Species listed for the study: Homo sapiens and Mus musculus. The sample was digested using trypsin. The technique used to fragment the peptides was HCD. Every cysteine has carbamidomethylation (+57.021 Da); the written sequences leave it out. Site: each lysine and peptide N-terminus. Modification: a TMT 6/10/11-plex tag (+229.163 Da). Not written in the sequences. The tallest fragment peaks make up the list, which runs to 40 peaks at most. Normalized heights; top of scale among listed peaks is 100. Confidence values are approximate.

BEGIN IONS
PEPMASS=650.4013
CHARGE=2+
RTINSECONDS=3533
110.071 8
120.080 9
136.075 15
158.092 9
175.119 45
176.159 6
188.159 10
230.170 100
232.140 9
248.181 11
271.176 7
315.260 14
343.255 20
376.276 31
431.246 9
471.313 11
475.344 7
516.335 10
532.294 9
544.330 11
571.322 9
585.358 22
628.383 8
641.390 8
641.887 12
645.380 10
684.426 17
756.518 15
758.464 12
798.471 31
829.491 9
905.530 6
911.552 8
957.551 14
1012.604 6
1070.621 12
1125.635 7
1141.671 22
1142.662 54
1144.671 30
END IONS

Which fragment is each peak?
175.119 → y1 +R
829.491 → y7
957.551 → y8 +Q
343.255 → b1 +L
471.313 → b2 +Q
585.358 → b3 +N
684.426 → b4 +V
798.471 → b5 +N
911.552 → b6 +I
1012.604 → b7 +T
158.092 → y1-NH3
271.176 → y2-NH3
315.260 → a1
641.390 → precursor-H2O^2
641.887 → precursor-NH3^2
230.170 → intact tag

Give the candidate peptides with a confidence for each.
1) LQNVNITLR, very strong